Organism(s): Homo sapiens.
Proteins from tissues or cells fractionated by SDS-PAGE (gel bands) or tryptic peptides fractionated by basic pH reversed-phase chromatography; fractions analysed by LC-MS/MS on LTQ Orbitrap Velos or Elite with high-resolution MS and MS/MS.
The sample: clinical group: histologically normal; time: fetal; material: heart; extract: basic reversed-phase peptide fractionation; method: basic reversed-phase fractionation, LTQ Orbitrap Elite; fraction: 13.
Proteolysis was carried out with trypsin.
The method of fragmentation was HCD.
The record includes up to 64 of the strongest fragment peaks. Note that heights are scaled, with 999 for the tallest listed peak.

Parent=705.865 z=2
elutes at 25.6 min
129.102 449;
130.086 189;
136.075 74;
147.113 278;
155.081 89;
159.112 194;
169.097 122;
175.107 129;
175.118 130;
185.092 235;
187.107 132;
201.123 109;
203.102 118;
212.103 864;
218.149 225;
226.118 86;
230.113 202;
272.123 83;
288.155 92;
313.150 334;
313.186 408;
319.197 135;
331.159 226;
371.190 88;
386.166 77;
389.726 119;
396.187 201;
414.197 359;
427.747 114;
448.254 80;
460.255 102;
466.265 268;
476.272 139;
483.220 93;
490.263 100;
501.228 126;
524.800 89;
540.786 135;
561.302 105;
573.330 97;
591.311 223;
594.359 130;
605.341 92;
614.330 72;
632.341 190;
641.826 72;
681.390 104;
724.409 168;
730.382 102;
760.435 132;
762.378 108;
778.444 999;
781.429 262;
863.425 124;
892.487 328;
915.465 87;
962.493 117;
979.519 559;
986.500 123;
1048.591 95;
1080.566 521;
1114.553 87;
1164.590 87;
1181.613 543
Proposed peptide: (carb)-SVTTSNPSKFTAK, probability 99%
Explained intensity: 74%
From protein: Cysteine and glycine-rich protein 3 (CSRP3, P50461)
Protein positions: 101-113
Organism: Homo sapiens
Labelled peaks: 778.444 y7+, 212.103 b2-H2O+, 979.519 y9+, 1181.613 y11+, 1080.566 y10+, 129.102 y1-H2O+, 313.186 int. PSK, 414.197 b4-H2O+, 313.150 b3-H2O+, 892.487 y8+, 147.113 y1+, 466.265 y4+, 185.092 int. PS, 331.159 b3+, 218.149 y2+, 591.311 y11++, 230.113 b2+, 632.341 int. PSKFTA, 130.086 y1-NH3+, 319.197 y3+, 540.786 y10++, 760.435 y7-H2O+, 594.359 y5+, 175.107 int. TT-CO, 501.228 b5-H2O+, 389.726 y7++, 203.102 int. TT, 962.493 y9-NH3+, 201.123 y2-NH3+, 561.302 int. PSKFT, 681.390 y6+, 460.255 int. PSKF, 490.263 y9++, 1164.590 y11-NH3+, 448.254 y4-H2O+, 386.166 int. SNPS